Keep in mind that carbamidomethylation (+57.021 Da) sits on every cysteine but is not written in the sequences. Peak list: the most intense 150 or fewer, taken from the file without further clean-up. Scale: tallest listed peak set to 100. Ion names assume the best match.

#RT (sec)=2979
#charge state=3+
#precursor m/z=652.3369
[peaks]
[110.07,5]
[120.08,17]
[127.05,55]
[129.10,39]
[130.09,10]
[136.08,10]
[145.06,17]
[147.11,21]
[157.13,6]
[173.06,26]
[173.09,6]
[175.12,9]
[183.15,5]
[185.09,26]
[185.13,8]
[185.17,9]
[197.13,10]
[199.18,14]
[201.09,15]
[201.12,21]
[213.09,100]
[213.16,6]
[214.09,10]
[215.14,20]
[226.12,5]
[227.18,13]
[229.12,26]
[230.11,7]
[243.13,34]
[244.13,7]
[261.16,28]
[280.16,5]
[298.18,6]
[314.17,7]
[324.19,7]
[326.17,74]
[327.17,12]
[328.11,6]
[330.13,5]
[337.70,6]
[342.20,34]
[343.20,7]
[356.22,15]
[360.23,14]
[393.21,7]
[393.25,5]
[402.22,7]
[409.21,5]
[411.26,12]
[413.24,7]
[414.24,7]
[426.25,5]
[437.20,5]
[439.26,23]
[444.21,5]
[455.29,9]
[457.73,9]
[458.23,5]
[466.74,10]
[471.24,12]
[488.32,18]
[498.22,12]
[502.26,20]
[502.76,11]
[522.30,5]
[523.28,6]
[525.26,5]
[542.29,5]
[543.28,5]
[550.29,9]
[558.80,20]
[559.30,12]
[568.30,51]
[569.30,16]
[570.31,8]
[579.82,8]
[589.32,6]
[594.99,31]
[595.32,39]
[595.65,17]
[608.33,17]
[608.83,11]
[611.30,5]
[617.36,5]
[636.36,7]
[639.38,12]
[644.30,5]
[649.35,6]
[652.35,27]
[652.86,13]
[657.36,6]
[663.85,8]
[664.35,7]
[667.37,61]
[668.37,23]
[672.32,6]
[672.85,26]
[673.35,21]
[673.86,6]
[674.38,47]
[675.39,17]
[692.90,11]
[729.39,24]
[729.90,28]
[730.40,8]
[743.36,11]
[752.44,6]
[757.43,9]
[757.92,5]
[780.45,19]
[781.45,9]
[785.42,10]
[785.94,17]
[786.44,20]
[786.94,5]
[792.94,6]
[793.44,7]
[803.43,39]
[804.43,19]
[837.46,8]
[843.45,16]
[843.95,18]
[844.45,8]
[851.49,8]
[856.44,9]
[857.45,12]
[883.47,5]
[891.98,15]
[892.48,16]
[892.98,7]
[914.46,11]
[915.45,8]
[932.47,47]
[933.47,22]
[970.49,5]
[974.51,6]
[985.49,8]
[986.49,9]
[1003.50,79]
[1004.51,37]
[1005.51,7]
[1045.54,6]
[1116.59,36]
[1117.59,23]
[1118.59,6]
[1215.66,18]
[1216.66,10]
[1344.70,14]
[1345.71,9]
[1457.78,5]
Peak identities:
- 129.10: y1-H2O
- 130.09: y1-NH3
- 145.06: a2
- 147.11: y1
- 173.06: b2
- 261.16: y2
- 314.17: LAE internal
- 326.17: PDL internal
- 327.17: PDL internal 13C
- 328.11: DPD internal
- 330.13: AEE internal
- 337.70: y6 2+
- 342.20: DLL internal
- 343.20: DLL internal 13C
- 356.22: LLE internal
- 360.23: y3
- 393.21: y7-H2O 2+
- 402.22: y7 2+
- 413.24: EVLA internal
- 414.24: GEKV internal
- 439.26: PDLL internal
- 444.21: EGEK internal
- 455.29: LLEV internal
- 457.73: y8-H2O 2+
- 458.23: y8-H2O 2+ 13C
- 466.74: y8 2+
- 471.24: DLLE internal
- 488.32: y4
- 498.22: b5
- 502.26: y9 2+
- 502.76: y9 2+ 13C
- 550.29: y10-NH3 2+
- 558.80: y10 2+
- 559.30: y10 2+ 13C
- 568.30: PDLLE internal
- 569.30: PDLLE internal 13C
- 594.99: y16 3+
- 595.32: y16 3+ 13C
- 595.65: y16 3+ 13C2
- 608.33: y11 2+
- 608.83: y11 2+ 13C
- 611.30: b6
- 617.36: y5
- 657.36: y6-NH3
- 663.85: y12-H2O 2+
- 664.35: y12-H2O 2+ 13C
- 667.37: PDLLEV internal
- 668.37: PDLLEV internal 13C
- 672.85: y12 2+
- 673.35: y12 2+ 13C
- 673.86: y12 2+ 13C2
- 674.38: y6
- 675.39: y6 13C
- 729.39: y13 2+
- 729.90: y13 2+ 13C
- 730.40: y13 2+ 13C2
- 785.42: y7-H2O
- 785.94: y14 2+
- 786.44: y14 2+ 13C
- 786.94: y14 2+ 13C2
- 803.43: y7
- 804.43: y7 13C
- 843.45: y15 2+
- 843.95: y15 2+ 13C
- 844.45: y15 2+ 13C2
- 883.47: y16-NH3 2+
- 891.98: y16 2+
- 892.48: y16 2+ 13C
- 892.98: y16 2+ 13C2
- 914.46: y8-H2O
- 915.45: y8-H2O 13C
- 932.47: y8
- 933.47: y8 13C
- 985.49: y9-H2O
- 986.49: y9-H2O 13C
- 1003.50: y9
- 1004.51: y9 13C
- 1005.51: y9 13C2
- 1116.59: y10
- 1117.59: y10 13C
- 1118.59: y10 13C2
- 1215.66: y11
- 1216.66: y11 13C
- 1344.70: y12
- 1345.71: y12 13C
- 1457.78: y13
Peptide call: GDPDLLEVLAEEGEKVNK (very strong)
Chemical formula: C84H139N21O32 | Monoisotopic mass: 1953.9895 Da | Precursor mass error: -0.3 ppm | Share of listed intensity explained: 67% | Bond coverage: 16 of 17 | Order not fixed by the main ion series: G1-D2

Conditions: Sample details: run type: standard. How were the ions fragmented? By HCD. These are synthetic peptides, not a digest.